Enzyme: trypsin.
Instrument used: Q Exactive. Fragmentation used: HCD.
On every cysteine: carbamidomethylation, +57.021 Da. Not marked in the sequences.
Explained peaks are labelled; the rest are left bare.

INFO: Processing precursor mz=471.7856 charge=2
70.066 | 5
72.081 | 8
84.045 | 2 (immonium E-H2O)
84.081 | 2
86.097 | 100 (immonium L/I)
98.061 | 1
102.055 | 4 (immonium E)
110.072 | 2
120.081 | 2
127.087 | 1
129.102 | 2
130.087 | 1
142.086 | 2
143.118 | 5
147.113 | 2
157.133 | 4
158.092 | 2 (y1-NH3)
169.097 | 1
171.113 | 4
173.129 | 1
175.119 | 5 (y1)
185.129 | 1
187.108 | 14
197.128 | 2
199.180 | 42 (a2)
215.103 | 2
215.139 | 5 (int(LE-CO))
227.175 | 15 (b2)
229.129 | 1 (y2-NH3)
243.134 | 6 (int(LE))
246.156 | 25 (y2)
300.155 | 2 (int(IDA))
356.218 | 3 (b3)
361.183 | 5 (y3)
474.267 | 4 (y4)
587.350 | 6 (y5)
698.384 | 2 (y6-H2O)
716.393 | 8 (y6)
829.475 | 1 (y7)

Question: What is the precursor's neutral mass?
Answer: It is 941.557 Da, since (m/z − 1.00728) × 2 gives that value.

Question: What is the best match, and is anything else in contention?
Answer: LLELIDAR
Est. probability: 99%

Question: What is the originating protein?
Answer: YfcL protein (VSAL_I2172, B6EII7), residues 9 to 16.

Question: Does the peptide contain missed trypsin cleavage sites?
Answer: Zero missed sites.

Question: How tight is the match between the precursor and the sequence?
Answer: The m/z should be 471.7846 in theory, so the error is +2.2 ppm.